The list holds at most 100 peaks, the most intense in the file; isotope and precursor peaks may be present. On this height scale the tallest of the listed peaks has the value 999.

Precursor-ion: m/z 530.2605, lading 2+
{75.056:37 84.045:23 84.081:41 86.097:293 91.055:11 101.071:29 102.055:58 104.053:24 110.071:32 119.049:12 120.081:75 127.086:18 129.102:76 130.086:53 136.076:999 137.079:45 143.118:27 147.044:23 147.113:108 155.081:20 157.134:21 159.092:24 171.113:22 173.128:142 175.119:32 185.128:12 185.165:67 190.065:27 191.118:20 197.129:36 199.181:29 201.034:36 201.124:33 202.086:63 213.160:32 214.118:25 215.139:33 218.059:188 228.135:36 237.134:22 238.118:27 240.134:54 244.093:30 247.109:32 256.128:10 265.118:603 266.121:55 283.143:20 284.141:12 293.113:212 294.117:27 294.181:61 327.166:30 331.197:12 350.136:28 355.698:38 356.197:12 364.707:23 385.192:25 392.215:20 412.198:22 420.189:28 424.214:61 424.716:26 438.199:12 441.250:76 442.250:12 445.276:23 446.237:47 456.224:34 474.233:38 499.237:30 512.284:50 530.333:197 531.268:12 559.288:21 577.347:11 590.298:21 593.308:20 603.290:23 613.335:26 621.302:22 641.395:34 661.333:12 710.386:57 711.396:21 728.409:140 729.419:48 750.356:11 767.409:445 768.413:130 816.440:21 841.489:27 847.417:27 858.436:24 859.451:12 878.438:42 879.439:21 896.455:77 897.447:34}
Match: YEGPTAFFK - 0.99
Mods: none
Molecular formula: C52H70N10O14
Calculated mass: 1058.5073 Da
Bonds covered: 8 of 8
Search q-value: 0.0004
Residues whose order the peaks leave open: none
Annotation: 147.11 is y1 | 294.18 is y2 | 441.25 is y3 | 512.28 is y4 | 613.34 is y5 | 710.39 is y6 | 355.70 is y6^2 | 767.41 is y7 | 896.46 is y8 | 293.11 is b2 | 350.14 is b3 | 129.10 is y1-H2O | 130.09 is y1-NH3 | 878.44 is y8-H2O | 265.12 is a2 | 127.09 is int GP-CO | 155.08 is int GP | 238.12 is int GPT-H2O | 256.13 is int GPT | 327.17 is int GPTA | 84.05 is immonium E-H2O | 84.08 is immonium K-NH3 | 102.06 is immonium E | 120.08 is immonium F | 136.08 is immonium Y | 137.08 is immonium Y M+1 | 266.12 is a2 M+1 | 294.12 is b2 M+1 | 356.20 is y6^2 M+1 | 442.25 is y3 M+1 | 711.40 is y6 M+1 | 768.41 is y7 M+1 | 879.44 is y8-H2O M+1

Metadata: Species sampled: Psylliodes chrysocephalus. Experimental condition: material: whole body, adult females (pool of 4). Digestion was done with trypsin. Mass spectrometer: Q Exactive. Fragmentation method: HCD.